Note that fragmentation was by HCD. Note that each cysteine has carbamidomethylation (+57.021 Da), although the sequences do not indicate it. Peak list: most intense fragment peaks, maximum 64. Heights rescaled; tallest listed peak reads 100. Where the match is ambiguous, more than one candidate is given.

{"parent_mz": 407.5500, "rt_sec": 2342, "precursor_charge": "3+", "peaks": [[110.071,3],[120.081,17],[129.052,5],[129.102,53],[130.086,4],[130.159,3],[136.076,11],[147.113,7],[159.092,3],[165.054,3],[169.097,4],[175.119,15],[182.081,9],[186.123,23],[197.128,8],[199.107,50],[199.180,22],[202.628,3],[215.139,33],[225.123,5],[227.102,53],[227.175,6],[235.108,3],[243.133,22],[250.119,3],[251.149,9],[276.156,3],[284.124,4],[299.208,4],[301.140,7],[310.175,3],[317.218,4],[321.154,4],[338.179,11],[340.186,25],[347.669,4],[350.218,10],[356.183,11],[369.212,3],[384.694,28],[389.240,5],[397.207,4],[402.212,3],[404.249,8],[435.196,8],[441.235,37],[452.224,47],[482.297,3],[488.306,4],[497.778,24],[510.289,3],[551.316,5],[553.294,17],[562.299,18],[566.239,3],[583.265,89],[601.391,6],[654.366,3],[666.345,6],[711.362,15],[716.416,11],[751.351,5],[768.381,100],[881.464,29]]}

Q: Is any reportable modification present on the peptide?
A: No, none to report.

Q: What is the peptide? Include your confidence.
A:
- PELLGKMNYR	90%

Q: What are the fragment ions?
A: {"768.381": "y6", "583.265": "y4", "227.102": "b2", "199.107": "a2", "452.224": "y3", "441.235": "y7^2+", "215.139": "internal-EL-CO", "881.464": "y7", "384.694": "y6^2+", "340.186": "b3", "497.778": "y8^2+", "186.123": "internal-GK", "243.133": "internal-EL", "199.180": "internal-LL-CO", "562.299": "y9^2+", "553.294": "y9-H2O^2+", "175.119": "y1", "711.362": "y5", "136.076": "imm. Y", "338.179": "y2", "356.183": "y5^2+", "435.196": "y3-NH3", "227.175": "internal-LL", "751.351": "y6-NH3", "225.123": "internal-EL-H2O", "347.669": "y5-NH3^2+", "299.208": "internal-LGK", "321.154": "y2-NH3", "482.297": "a5", "510.289": "b5", "566.239": "y4-NH3"}

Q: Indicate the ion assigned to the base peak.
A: The peak at m/z 768.381 comes from y6, that is, the last 6 residues (GKMNYR), charge 1+.

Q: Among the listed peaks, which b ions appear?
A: b2, b3 and b5.

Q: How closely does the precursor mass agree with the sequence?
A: Calculated m/z 407.5534 implies an error of -8.3 ppm.